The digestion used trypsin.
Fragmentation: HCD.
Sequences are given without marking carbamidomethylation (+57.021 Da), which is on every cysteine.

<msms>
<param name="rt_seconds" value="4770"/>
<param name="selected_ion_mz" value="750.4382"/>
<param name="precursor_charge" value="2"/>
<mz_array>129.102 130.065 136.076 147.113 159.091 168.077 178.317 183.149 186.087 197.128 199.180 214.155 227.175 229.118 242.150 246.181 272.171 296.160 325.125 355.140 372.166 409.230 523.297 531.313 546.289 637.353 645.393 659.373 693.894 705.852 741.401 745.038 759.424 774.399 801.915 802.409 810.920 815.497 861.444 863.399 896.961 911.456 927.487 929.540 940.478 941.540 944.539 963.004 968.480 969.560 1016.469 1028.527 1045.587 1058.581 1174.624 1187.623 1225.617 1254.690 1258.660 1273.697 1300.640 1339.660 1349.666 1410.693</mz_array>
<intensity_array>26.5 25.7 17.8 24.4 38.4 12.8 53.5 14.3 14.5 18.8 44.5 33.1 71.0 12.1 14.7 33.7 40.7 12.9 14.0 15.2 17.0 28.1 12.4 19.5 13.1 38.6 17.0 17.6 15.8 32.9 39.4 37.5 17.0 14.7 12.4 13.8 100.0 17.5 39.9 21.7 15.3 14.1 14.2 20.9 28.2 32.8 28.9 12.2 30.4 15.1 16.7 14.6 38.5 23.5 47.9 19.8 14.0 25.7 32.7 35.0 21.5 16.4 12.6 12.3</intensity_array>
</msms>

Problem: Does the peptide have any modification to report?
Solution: No modifications to list.

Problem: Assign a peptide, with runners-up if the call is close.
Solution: {"LLVETGKLDLGDVK": 0.99}

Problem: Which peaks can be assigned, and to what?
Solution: 129.102: y1-H2O, 147.113: y1, 199.180: a2, 227.175: b2, 246.181: y2, 523.297: y10++, 531.313: y5, 637.353: y12++, 693.894: y13++, 759.424: y7, 944.539: y9, 969.560: b9, 1045.587: y10, 1174.624: y11, 1254.690: b12, 1273.697: y12

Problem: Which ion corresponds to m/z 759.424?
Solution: m/z 759.424: y7, the last 7 residues (LDLGDVK), charge 1+.

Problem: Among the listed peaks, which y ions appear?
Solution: y1, y2, y5, y7, y9, y10, y11, y12 and y13.

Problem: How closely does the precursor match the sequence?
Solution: The error is +0.8 ppm, given a calculated m/z of 750.4376.